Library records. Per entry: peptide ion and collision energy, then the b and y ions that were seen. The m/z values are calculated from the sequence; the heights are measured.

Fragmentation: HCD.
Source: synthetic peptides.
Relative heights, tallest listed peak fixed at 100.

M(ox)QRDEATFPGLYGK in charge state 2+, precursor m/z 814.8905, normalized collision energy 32
#1 634.3559:100 y6+
#2 995.4251:91 b8+
#3 367.1976:83 y3+
#4 204.1343:73 y2+
#5 848.3567:30 b7+
#6 1262.5834:30 b11+
#7 1149.4994:27 b10+
#8 575.2533:20 b10++
#9 147.1128:18 y1+
#10 781.4243:13 y7+
#11 1425.6467:13 b12+
#12 480.2816:12 y4+
#13 547.2293:5 b4+
#14 676.2719:5 b5+
#15 747.3090:5 b6+
#16 537.3031:4 y5+
#17 498.2162:4 b8++

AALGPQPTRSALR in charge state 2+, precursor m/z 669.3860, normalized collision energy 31
#1 175.1190:100 y1+
#2 1163.6531:61 b12+
#3 541.8069:25 y10++
#4 598.3489:20 y11++
#5 513.2961:15 y9++
#6 313.1870:12 b4+
#7 1050.5691:11 b11+
#8 446.2722:10 y4+
#9 256.1656:9 b3+
#10 892.4999:8 b9+
#11 143.0815:7 b2+
#12 538.2984:7 b6+
#13 1025.5851:6 y9+
#14 288.2030:5 y2+
#15 490.2696:5 b10++
#16 800.4737:5 y7+
#17 633.8675:5 y12++

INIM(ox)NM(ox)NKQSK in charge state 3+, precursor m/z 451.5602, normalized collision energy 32
#1 228.1343:100 b2+
#2 506.7311:72 y8++
#3 234.1448:69 y2+
#4 620.2947:69 y10++
#5 563.2732:62 y9++
#6 865.4196:52 y7+
#7 147.1128:30 y1+
#8 1012.4550:27 y8+
#9 362.2034:24 y3+
#10 604.3413:22 y5+
#11 433.2134:22 y7++
#12 490.2984:16 y4+
#13 751.3767:13 y6+
#14 376.1920:7 y6++
#15 603.7839:4 b10++
#16 560.2679:4 b9++
#17 602.2966:3 b5+
#18 341.2183:3 b3+

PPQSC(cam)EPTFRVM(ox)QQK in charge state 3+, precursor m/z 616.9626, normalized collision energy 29
#1 876.4138:100 y14++
#2 575.8055:82 y9++
#3 763.8582:81 y12++
#4 699.2767:54 b6+
#5 787.8582:44 b13++
#6 827.8875:39 y13++
#7 723.8289:37 b12++
#8 851.8875:34 b14++
#9 147.1128:29 y1+
#10 600.7770:13 b10++
#11 720.3421:13 y11++
#12 195.1128:12 b2+
#13 650.3112:11 b11++
#14 1150.6038:9 y9+
#15 323.1714:9 b3+
#16 570.2341:8 b5+
#17 640.3268:8 y10++
#18 275.1714:6 y2+
#19 649.3338:6 y5+
#20 410.2034:5 b4+
#21 550.2654:5 y4+
#22 805.4349:3 y6+
#23 403.2211:3 y6++
#24 403.2299:3 y3+
#25 897.3771:3 b8+
#26 1053.5510:2 y8+

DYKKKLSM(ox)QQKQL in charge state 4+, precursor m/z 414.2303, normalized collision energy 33
#1 132.1019:100 y1+
#2 569.7999:35 b9++
#3 633.8292:32 b10++
#4 388.2554:31 y3+
#5 380.2024:30 b9+++
#6 508.2731:29 b12+++
#7 697.8766:23 b11++
#8 505.7706:23 b8++
#9 432.2529:20 b7++
#10 465.5869:16 b11+++
#11 388.7369:16 b6++
#12 279.0975:15 b2+
#13 496.2657:10 y8++
#14 260.1605:9 y2+
#15 332.1949:8 b5++
#16 535.2875:8 b4+
#17 776.4665:6 b6+
#18 663.3824:5 b5+
#19 337.5162:4 b8+++
#20 516.3140:4 y4+
#21 422.8885:3 b10+++
#22 407.1925:3 b3+
#23 396.2076:3 y6++
#24 863.4985:2 b7+

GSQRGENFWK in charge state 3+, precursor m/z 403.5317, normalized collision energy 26
#1 532.7672:100 y8++
#2 147.1128:39 y1+
#3 333.1921:23 y2+
#4 468.7379:20 y7++
#5 480.2605:16 y3+
#6 145.0608:15 b2+
#7 594.3035:13 y4+
#8 576.2833:12 y9++
#9 615.2845:5 b6+
#10 780.3675:3 y6+

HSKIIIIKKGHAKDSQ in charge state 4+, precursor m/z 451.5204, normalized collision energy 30
#1 556.3146:100 y10++
#2 612.8566:89 y11++
#3 499.7725:56 y9++
#4 290.1843:35 b5++
#5 579.3613:32 b5+
#6 466.2773:31 b4+
#7 147.0764:30 y1+
#8 225.0982:26 b2+
#9 669.3986:25 y12++
#10 353.1932:24 b3+
#11 346.7263:24 b6++
#12 553.0018:20 b15+++
#13 548.2675:19 y5+
#14 742.3478:18 y7+
#15 870.4428:17 y8+
#16 419.2714:16 b11+++
#17 556.0052:14 y15+++
#18 692.4454:14 b6+
#19 233.6423:13 b4++
#20 234.1084:12 y2+
#21 408.9068:11 y11+++
#22 435.7250:10 y8++
#23 523.9911:10 b14+++
#24 725.9407:10 y13++
#25 343.1668:9 y6++
#26 446.6015:9 y12+++
#27 477.2303:8 y4+
#28 371.2121:7 y10+++
#29 371.6776:7 y7++
#30 685.3264:6 y6+
#31 998.5378:6 y9+
#32 805.5294:4 b7+
#33 442.9505:4 b12+++
#34 559.8740:3 b10++
#35 485.6488:3 b13+++
#36 526.9945:2 y14+++
#37 354.5780:2 b9+++
#38 628.4035:2 b11++
#39 484.2962:2 y13+++
#40 333.5174:2 y9+++

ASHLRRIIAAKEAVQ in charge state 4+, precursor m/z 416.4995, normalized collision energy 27
#1 473.2844:100 b13+++
#2 147.0764:38 y1+
#3 609.3831:26 b11++
#4 506.3072:26 b14+++
#5 673.9044:25 b12++
#6 709.4230:23 b13++
#7 531.3179:22 y14+++
#8 545.3356:20 b10++
#9 449.6053:15 b12+++
#10 502.3072:7 y13+++
#11 474.2985:6 b8++
#12 509.8171:5 b9++
#13 246.1448:3 y2+
#14 361.2144:2 b6++
#15 159.0764:2 b2+
#16 406.5912:2 b11+++
#17 340.2138:2 b9+++
#18 316.5348:1 b8+++
#19 417.7565:1 b7++
#20 456.6209:1 y12+++
#21 574.3195:1 y5+
#22 296.1353:1 b3+
#23 363.8929:1 b10+++
#24 278.8401:1 b7+++

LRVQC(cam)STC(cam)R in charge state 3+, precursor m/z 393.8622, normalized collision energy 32
#1 523.2293:100 y4+
#2 436.1973:98 y3+
#3 497.3195:86 b4+
#4 270.1924:60 b2+
#5 335.1496:59 y2+
#6 175.1190:55 y1+
#7 683.2599:32 y5+
#8 369.2609:31 b3+
#9 533.7477:18 y8++
#10 249.1634:15 b4++
#11 657.3501:8 b5+
#12 329.1787:4 b5++
#13 185.1341:3 b3++

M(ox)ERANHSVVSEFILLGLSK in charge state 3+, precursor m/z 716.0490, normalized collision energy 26
#1 421.6823:100 b7++
#2 1106.6456:90 y10+
#3 471.2165:90 b8++
#4 520.7507:85 b9++
#5 1205.7140:63 y11+
#6 702.3223:51 b12++
#7 890.5710:36 y8+
#8 815.4063:35 b14++
#9 628.7880:34 b11++
#10 404.2504:32 y4+
#11 758.8643:32 b13++
#12 378.1663:31 b6++
#13 517.3344:26 y5+
#14 743.5026:26 y7+
#15 630.4185:26 y6+
#16 1019.6136:25 y9+
#17 1304.7825:24 y12+
#18 234.1448:23 y2+
#19 564.2667:23 b10++
#20 900.4591:21 b16++
#21 871.9484:21 b15++
#22 147.1128:16 y1+
#23 755.3253:12 b6+
#24 941.4258:9 b8+
#25 618.2664:7 b5+
#26 842.3574:7 b7+
#27 1391.8145:6 y13+

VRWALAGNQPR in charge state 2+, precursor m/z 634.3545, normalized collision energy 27
#1 1012.5323:100 y9+
#2 996.5374:59 b9+
#3 256.1768:48 b2+
#4 826.4530:39 y8+
#5 642.3318:35 y6+
#6 272.1717:35 y2+
#7 571.2947:33 y5+
#8 755.4158:33 y7+
#9 175.1190:24 y1+